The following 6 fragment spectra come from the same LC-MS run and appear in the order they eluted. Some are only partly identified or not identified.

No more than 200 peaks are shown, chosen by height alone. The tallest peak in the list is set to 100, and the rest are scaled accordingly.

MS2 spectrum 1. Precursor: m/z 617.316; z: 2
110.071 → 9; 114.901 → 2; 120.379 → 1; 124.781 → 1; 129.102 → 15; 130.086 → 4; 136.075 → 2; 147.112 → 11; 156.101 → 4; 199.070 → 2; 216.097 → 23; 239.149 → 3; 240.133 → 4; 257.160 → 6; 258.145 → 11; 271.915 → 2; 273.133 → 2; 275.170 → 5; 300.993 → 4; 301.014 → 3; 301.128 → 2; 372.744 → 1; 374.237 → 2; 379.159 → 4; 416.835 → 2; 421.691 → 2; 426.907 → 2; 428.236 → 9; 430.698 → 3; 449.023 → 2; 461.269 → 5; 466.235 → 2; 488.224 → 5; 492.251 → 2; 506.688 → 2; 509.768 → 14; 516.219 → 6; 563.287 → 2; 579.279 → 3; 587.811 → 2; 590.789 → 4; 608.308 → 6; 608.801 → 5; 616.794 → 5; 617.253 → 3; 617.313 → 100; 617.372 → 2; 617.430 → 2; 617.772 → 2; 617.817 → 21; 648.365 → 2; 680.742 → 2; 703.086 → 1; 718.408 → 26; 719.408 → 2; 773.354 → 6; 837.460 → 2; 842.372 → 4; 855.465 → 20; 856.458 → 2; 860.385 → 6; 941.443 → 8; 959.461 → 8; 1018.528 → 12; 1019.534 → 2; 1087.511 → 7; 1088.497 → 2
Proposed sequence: SQYHGK[Lactyl]SVQK
Reliability: 90%
Observed mass: 1232.617 Da
Identified fragments: 147.112 -> y1 +K, 275.170 -> y2 +Q, 374.237 -> y3 +V, 461.269 -> y4 +S, 718.408 -> y6 +GK[Lactyl], 855.465 -> y7 +H, 428.236 -> y7++, 1018.528 -> y8 +Y, 509.768 -> y8++, 216.097 -> b2 +SQ, 379.159 -> b3 +Y, 516.219 -> b4 +H, 773.354 -> b6 +GK[Lactyl], 860.385 -> b7 +S, 430.698 -> b7++, 959.461 -> b8 +V, 1087.511 -> b9 +Q, 129.102 -> y1-H2O, 130.086 -> y1-NH3, 257.160 -> y2-H2O, 258.145 -> y2-NH3, 837.460 -> y7-H2O, 199.070 -> b2-NH3, 842.372 -> b7-H2O, 421.691 -> b7-H2O++, 941.443 -> b8-H2O, 488.224 -> a4, 608.308 -> prec-H2O++, 608.801 -> prec-NH3++, 617.313 -> prec++, 273.133 -> internal-YH-CO, 301.128 -> internal-YH, 110.071 -> Imm-H, 136.075 -> Imm-Y, 719.408 -> y6 isotope, 1019.534 -> y8 isotope

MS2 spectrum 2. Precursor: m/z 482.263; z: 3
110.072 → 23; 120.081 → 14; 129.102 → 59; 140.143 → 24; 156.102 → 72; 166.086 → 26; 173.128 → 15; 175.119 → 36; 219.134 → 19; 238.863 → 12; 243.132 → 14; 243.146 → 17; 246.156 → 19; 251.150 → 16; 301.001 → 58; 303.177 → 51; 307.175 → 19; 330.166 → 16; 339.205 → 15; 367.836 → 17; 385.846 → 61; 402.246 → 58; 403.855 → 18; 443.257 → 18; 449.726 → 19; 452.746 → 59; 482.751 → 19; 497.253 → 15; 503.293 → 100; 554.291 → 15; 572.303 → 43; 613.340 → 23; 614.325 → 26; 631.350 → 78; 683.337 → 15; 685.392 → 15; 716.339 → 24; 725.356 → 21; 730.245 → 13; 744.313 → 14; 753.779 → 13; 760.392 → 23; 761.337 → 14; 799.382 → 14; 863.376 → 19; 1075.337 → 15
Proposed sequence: NKK[Lactyl]ELEQTVQR
Reliability: 80%
Runners-up: NK[Lactyl]KELEQTVQR [5%]
Observed mass: 1443.767 Da
Identified fragments for the leading candidate: 175.119 -> y1 +R, 303.177 -> y2 +Q, 402.246 -> y3 +V, 503.293 -> y4 +T, 631.350 -> y5 +Q, 760.392 -> y6 +E, 243.146 -> b2 +NK, 443.257 -> b3 +K[Lactyl], 572.303 -> b4 +E, 685.392 -> b5 +L, 613.340 -> y5-H2O, 614.325 -> y5-NH3, 307.175 -> y5-H2O++, 554.291 -> b4-H2O, 243.132 -> internal-EL, 330.166 -> internal-K[Lactyl]E

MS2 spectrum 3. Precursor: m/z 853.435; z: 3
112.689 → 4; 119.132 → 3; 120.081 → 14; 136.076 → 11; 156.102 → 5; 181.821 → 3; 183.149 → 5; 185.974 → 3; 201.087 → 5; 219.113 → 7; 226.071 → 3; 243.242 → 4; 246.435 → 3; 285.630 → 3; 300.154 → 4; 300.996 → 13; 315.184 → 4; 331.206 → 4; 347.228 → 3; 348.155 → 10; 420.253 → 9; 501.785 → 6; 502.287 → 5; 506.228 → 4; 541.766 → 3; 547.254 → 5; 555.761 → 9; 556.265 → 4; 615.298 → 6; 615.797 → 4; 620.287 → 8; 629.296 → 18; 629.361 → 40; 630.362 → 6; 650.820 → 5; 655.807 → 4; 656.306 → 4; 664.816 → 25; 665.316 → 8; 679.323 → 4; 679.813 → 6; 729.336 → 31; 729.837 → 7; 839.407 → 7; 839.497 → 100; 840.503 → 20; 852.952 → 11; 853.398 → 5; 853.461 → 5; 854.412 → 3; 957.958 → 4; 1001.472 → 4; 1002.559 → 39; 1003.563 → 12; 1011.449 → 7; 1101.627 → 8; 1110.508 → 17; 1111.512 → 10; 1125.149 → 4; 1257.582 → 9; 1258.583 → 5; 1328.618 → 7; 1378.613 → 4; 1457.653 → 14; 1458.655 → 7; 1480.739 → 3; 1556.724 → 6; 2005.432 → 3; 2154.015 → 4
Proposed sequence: no reliable match
Observed mass: 2557.283 Da

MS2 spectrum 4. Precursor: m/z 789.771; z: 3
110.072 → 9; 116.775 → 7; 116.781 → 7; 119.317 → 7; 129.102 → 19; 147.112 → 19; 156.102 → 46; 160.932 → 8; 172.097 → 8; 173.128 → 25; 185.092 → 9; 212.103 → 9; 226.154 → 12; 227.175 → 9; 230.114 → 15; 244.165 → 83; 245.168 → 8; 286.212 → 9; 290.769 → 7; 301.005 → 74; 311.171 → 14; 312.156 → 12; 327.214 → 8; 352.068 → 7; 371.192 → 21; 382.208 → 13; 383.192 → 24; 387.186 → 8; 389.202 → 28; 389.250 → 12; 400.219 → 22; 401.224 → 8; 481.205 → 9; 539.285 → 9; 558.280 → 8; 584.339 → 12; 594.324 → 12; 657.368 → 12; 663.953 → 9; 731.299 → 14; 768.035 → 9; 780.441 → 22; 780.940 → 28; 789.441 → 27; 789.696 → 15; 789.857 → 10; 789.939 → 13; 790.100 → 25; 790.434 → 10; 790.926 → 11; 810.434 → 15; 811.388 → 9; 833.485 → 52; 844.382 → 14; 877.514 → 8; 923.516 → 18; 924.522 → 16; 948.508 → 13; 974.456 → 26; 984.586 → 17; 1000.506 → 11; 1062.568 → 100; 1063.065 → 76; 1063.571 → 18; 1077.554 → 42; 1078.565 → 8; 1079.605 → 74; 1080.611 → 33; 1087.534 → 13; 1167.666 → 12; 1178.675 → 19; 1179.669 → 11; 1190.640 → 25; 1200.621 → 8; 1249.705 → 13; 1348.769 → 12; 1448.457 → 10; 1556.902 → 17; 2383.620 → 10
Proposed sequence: LGRPLTLSEK[Lactyl]ILYSHLDDPK
Reliability: 35%
Observed mass: 2366.291 Da
Identified fragments: 147.112 -> y1 +K, 244.165 -> y2 +P, 811.388 -> y7, 974.456 -> y8 +Y, 1087.534 -> y9 +L, 1200.621 -> y10 +I, 327.214 -> b3 +LGR, 1167.666 -> b10, 584.339 -> b10++, 1556.902 -> b13 +ILY, 1062.568 -> b18++, 129.102 -> y1-H2O, 226.154 -> y2-H2O, 481.205 -> internal-HLDD, 110.072 -> Imm-H, 245.168 -> y2 isotope, 1063.065 -> b18++ isotope, 1063.571 -> b18++ 2nd isotope

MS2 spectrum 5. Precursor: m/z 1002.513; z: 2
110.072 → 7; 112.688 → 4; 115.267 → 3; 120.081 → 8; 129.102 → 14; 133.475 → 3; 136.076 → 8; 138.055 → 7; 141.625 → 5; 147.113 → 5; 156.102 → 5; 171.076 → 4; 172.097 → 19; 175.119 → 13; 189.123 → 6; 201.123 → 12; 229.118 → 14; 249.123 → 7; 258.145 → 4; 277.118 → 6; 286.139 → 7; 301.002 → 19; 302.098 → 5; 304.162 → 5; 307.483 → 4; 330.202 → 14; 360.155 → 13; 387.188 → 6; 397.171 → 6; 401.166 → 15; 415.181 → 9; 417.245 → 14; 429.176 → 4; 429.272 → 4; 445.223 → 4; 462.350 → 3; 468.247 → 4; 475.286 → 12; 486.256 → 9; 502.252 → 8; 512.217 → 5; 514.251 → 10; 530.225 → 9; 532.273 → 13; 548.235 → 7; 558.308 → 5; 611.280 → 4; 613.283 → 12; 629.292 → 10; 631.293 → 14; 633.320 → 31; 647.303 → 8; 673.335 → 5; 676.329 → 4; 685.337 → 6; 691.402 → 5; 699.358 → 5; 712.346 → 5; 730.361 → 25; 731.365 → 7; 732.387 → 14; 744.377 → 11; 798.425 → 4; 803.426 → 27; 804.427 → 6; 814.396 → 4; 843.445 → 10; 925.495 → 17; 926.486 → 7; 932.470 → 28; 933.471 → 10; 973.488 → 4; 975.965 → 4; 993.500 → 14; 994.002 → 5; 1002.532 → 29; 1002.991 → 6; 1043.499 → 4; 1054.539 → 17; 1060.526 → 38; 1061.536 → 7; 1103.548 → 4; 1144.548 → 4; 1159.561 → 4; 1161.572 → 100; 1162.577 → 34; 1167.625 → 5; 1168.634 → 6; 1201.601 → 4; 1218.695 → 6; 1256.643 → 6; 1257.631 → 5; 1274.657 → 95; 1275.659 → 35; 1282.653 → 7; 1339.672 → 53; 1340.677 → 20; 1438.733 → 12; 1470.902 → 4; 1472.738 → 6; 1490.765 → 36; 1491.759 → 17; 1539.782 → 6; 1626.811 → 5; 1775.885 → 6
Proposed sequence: VEGDLK[hydroxyisobutyryl]LTQEAVTDLER as its M+2 isotope
Reliability: 90%
Observed mass: 2003.011 Da (M+2 peak)
Identified fragments: 175.119 -> y1 +R, 304.162 -> y2 +E, 417.245 -> y3 +L, 532.273 -> y4 +D, 633.320 -> y5 +T, 732.387 -> y6 +V, 803.426 -> y7 +A, 932.470 -> y8 +E, 1060.526 -> y9 +Q, 1161.572 -> y10 +T, 1274.657 -> y11 +L, 229.118 -> b2 +VE, 286.139 -> b3 +G, 401.166 -> b4 +D, 514.251 -> b5 +L, 1043.499 -> y9-NH3, 1144.548 -> y10-NH3, 1256.643 -> y11-H2O, 1257.631 -> y11-NH3, 925.495 -> b8-NH3, 201.123 -> a2, 258.145 -> a3, 486.256 -> a5, 302.098 -> internal-EGD, 387.188 -> internal-AVTD, 415.181 -> internal-EGDL, 429.272 -> internal-K[hydroxyisobutyryl]LT, 804.427 -> y7 isotope, 933.471 -> y8 isotope, 1061.536 -> y9 isotope, 1162.577 -> y10 isotope, 1275.659 -> y11 isotope

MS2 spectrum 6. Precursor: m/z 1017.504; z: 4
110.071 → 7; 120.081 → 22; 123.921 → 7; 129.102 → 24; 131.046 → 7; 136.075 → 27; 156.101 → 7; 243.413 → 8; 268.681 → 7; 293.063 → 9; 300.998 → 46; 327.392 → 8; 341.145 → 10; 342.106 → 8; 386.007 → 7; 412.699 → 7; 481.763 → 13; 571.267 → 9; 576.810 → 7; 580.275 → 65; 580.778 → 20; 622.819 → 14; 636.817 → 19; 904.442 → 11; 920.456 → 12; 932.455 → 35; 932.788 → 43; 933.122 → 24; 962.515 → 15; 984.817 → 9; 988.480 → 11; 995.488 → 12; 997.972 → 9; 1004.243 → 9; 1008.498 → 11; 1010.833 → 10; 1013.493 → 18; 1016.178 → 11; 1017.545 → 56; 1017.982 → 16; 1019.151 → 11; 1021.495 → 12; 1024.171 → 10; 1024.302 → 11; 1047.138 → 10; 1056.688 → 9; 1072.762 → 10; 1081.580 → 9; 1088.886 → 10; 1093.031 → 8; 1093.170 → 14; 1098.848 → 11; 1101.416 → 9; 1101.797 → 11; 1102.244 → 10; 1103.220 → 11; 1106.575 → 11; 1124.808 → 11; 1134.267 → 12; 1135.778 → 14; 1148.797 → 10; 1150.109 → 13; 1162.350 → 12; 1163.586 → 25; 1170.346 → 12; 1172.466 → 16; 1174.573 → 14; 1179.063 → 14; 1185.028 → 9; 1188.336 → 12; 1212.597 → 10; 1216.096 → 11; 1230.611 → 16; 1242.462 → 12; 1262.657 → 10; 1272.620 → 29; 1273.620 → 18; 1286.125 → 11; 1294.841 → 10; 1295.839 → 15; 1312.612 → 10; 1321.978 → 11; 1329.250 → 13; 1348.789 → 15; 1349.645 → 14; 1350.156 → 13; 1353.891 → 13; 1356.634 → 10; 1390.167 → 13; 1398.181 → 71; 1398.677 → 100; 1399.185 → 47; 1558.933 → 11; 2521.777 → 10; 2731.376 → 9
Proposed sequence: EWHHWLVGNIPGADVNK[Lactyl]GETLSEYVGSGPPQGTGLHR
Reliability: 35%
Observed mass: 4065.987 Da
Identified fragments: 962.515 -> y9, 481.763 -> y9++, 1106.575 -> y11 +SG, 1163.586 -> y12 +G, 1262.657 -> y13 +V, 1021.495 -> y20++, 1349.645 -> y26++, 1398.181 -> y27++ +P, 932.455 -> y27+++, 988.480 -> b7, 580.275 -> b9++ +GN, 1272.620 -> b10 +I, 636.817 -> b10++, 1013.493 -> b17++, 622.819 -> y13-H2O++, 571.267 -> b9-H2O++, 904.442 -> b16-H2O++, 1312.612 -> b23-H2O++, 341.145 -> internal-PGAD, 110.071 -> Imm-H, 136.075 -> Imm-Y, 580.778 -> b9++ isotope, 932.788 -> y27+++ isotope, 933.122 -> y27+++ 2nd isotope, 1273.620 -> b10 isotope, 1350.156 -> y26++ isotope, 1398.677 -> y27++ isotope, 1399.185 -> y27++ 2nd isotope

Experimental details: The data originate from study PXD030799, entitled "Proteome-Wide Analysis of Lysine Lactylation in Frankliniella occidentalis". The sample analysed here came from Frankliniella sp. BIOUG14947-G11. Experimental condition: material: whole insect; extract: anti-lactyllysine immunoaffinity enrichment. The proteins underwent trypsin digestion. MS instrument: Q Exactive HF | fragmentation: HCD.